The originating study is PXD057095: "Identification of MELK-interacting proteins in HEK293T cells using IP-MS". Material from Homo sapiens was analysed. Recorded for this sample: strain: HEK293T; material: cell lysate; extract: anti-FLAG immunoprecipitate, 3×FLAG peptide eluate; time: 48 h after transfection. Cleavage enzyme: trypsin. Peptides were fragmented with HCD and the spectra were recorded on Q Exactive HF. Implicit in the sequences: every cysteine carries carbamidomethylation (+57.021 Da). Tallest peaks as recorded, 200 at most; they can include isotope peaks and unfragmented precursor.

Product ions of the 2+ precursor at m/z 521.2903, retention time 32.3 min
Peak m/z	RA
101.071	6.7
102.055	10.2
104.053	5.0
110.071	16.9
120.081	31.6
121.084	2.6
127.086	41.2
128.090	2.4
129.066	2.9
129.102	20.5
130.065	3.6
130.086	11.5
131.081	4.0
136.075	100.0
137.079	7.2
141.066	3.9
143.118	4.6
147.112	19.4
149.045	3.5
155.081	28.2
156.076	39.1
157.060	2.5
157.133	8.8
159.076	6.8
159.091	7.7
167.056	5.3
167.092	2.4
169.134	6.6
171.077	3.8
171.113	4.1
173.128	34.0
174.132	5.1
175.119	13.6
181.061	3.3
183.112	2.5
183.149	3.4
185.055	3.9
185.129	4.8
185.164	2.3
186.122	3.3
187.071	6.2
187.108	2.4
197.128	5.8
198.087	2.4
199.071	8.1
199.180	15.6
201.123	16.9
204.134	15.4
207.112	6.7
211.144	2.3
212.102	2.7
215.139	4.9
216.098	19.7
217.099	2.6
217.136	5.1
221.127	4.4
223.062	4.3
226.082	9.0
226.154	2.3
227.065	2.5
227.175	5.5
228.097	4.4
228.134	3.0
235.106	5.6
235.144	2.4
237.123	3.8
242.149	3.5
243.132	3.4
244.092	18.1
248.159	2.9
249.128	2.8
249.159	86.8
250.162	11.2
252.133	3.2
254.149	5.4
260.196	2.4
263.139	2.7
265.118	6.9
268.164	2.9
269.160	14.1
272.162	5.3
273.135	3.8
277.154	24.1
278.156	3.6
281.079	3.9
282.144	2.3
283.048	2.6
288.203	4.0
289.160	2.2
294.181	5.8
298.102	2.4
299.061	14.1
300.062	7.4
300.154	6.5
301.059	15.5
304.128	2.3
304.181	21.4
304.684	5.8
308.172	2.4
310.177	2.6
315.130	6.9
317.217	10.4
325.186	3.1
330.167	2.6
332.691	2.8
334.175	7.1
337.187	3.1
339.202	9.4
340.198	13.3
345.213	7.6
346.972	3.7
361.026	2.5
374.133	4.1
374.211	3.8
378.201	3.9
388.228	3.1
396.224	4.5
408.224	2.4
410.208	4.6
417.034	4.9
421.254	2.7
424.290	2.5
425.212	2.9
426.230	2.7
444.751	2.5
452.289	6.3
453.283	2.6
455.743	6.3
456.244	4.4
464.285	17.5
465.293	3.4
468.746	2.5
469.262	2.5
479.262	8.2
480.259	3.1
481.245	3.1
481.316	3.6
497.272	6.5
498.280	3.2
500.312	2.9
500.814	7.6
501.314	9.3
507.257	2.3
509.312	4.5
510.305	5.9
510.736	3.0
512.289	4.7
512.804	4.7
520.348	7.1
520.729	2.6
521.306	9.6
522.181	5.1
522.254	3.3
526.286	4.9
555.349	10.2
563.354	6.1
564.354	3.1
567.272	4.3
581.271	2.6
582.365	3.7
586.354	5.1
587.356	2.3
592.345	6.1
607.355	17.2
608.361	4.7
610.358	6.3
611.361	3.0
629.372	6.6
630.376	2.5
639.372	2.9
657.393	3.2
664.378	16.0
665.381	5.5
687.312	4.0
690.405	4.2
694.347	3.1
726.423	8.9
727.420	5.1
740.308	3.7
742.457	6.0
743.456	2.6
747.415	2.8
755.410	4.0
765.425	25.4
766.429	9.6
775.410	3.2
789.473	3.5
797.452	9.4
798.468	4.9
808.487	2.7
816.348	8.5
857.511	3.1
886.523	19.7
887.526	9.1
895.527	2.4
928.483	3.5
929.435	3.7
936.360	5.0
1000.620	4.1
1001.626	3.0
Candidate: LYTGPGLAIH
ID confidence: 99%
Mods: none; Chemical formula: C49H76N12O13; Precursor error: +0.5 ppm; Intensity explained: 33%; Bond coverage: 9 of 9; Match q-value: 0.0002; Source protein: BUB3-interacting and GLEBS motif-containing protein ZNF207 (ZNF207, O43670); Protein positions: 44-53; Taxon: Homo sapiens; Measured neutral mass: 1040.566 Da; Termini: one end was not made by the enzyme; Order not fixed by the main ion series: none
Assigned peaks:
  136.075 Y immonium
  249.159 a2
  156.076 y1
  765.425 y8
  277.154 b2
  304.181 y6²⁺
  607.355 y6
  110.071 H immonium
  664.378 y7
  269.160 y2
  340.198 y3
  250.162 a2 iso1
  766.429 y8 iso1
  339.202 internal PGLA
  137.079 Y immonium iso1
  455.743 y9-H2O²⁺
  452.289 internal PGLAI
  510.305 y5
  304.684 y6²⁺ iso1
  665.381 y7 iso1
  512.289 prec-H2O²⁺
  608.361 y6 iso1
  456.244 y9-H2O²⁺ iso1
  755.410 b8-H2O
  378.201 b3
  374.211 y8-H2O²⁺
  278.156 b2 iso1
  242.149 internal GLA
  928.483 y9
  325.186 internal GPGL
  268.164 internal PGL
  747.415 y8-H2O
  332.691 y7²⁺
  212.102 internal GPG
  453.283 y4